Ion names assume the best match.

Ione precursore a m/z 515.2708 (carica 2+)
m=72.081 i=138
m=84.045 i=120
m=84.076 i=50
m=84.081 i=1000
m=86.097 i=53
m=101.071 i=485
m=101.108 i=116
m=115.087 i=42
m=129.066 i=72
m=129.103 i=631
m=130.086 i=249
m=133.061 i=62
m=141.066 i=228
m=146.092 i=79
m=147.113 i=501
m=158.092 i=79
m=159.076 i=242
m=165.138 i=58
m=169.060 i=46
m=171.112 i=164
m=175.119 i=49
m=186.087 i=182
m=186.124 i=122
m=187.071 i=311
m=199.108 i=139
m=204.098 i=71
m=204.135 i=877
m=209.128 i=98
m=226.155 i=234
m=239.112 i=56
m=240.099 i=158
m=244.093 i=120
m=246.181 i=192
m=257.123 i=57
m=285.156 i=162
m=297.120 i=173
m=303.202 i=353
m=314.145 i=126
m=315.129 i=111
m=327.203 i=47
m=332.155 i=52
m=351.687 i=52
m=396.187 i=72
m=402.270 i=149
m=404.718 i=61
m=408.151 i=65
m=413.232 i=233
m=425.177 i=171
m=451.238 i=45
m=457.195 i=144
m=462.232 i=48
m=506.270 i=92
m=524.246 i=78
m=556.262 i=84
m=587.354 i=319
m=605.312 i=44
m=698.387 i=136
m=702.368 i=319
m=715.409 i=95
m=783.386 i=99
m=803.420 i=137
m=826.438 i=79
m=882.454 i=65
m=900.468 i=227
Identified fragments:
147.113 y1 +K
204.135 y2 +G
303.202 y3 +V
402.270 y4 +V
587.354 y6 +GQ
715.409 y7 +Q
187.071 b2 +AD
315.129 b3 +Q
129.103 y1-18
130.086 y1-17
186.124 y2-18
698.387 y7-17
826.438 y8-17
169.060 b2-18
297.120 b3-18
425.177 b4-18
159.076 a2
506.270 p-18^2
285.156 GQV internal
314.145 QQG internal
327.203 QVV internal
72.081 immonium V
84.045 immonium Q-17
84.081 immonium K-17
101.071 immonium Q
101.108 immonium K
ID: ADQQGQVVGK
Match probability: 99%
Modified residues: none | Calculated mass: 1028.5251 Da | Mass error: +1.9 ppm | Intensity explained: 63% | Protein: PAN domain protein (noah-2, Q9XUE5) | Location: 279-288 | Taxon: Caenorhabditis elegans | Precursor neutral mass: 1028.527 Da | Stretches of unproven order: A1-D2, G5-Q6

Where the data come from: The study's record names Caenorhabditis elegans and Homo sapiens. The proteins had been digested by trypsin. MS2 spectra: HCD, acquired on Q Exactive HF.